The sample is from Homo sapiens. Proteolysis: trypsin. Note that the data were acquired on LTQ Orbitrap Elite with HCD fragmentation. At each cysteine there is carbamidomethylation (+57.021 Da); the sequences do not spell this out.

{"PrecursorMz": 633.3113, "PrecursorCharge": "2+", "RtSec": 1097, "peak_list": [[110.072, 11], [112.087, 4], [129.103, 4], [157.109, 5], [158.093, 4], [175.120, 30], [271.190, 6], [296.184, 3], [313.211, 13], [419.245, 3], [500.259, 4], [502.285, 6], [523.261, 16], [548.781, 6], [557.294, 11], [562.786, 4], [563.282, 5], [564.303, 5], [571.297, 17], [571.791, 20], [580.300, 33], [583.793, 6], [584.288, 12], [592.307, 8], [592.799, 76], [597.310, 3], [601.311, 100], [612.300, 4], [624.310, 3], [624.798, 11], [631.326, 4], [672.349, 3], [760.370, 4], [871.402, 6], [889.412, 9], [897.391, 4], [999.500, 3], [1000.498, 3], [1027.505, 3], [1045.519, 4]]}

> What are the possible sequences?
* RREEEM(ox)MIR	strong
* RREEEMM(ox)IR	very weak
The doubt is over which residue is modified.

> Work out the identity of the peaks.
imm. R-NH3 at 112.087 | y1-H2O at 157.109 | y1-NH3 at 158.093 | y1 at 175.120 | b2-NH3 at 296.184 | b2 at 313.211 | y3 at 419.245 | b4 at 571.297 | precursor-CH4SO++ at 601.311 | precursor-H2O++ at 624.310 | precursor-NH3++ at 624.798 | y5-CH4SO at 631.326 | y6-CH4SO at 760.370 | y7-CH4SO at 889.412 | b8-CH4SO at 1027.505

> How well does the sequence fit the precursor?
Taking 633.3081 as the calculated m/z, the error equals +5.1 ppm.

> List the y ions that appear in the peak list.
y1 and y3.

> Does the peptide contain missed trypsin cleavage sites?
n = 2; after R1 and R2.